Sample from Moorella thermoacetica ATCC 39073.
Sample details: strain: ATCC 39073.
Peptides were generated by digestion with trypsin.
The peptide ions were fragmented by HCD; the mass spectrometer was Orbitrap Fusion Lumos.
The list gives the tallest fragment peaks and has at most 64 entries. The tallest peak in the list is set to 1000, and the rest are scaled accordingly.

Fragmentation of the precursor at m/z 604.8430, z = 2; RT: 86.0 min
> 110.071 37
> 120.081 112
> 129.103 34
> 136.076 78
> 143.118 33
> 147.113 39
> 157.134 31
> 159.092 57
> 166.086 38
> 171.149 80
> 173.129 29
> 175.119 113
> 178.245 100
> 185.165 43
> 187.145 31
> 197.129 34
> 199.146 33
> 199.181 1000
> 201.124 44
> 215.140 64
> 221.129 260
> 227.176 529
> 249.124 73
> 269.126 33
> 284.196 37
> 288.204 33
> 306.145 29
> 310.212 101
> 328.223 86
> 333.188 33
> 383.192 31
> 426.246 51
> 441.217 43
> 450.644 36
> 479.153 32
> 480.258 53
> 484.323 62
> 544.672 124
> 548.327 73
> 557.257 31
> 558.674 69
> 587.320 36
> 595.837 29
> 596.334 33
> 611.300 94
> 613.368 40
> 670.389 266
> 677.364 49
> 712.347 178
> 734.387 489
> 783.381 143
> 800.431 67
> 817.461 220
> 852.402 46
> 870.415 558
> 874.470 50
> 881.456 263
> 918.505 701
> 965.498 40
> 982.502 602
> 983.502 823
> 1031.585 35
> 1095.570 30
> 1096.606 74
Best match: IITFGEIM(+15.99)LR [strong]
Modifications: oxidation on M8
Theoretical neutral mass: 1207.6635 Da
Intensity explained: 61%
Measured neutral mass: 1207.671 Da
Order not fixed by the main ion series: I7-M8
Explained peaks: 120.081 Imm-F, 175.119 y1, 187.145 int. IT-CO, 197.129 int. IT-H2O, 199.181 a2, 215.140 int. IT, 221.129 int. TF-CO, 227.176 b2, 249.124 int. TF, 288.204 y2, 306.145 int. TFG, 310.212 b3-H2O, 328.223 b3, 484.323 y4-CH4SO, 548.327 y4, 595.837 prec-H2O 2+, 596.334 prec-H2O 2+ 13C, 613.368 y5-CH4SO, 670.389 y6-CH4SO, 677.364 y5, 734.387 y6, 817.461 y7-CH4SO, 881.456 y7, 918.505 y8-CH4SO, 982.502 y8, 1031.585 y9-CH4SO
Probable co-eluting peptide: LLISATMFTGR/2 at m/z 605.34, with 333.188 y3, 480.258 y4, 611.300 y5, 712.347 y6, 783.381 y7, 870.415 y8, 983.502 y9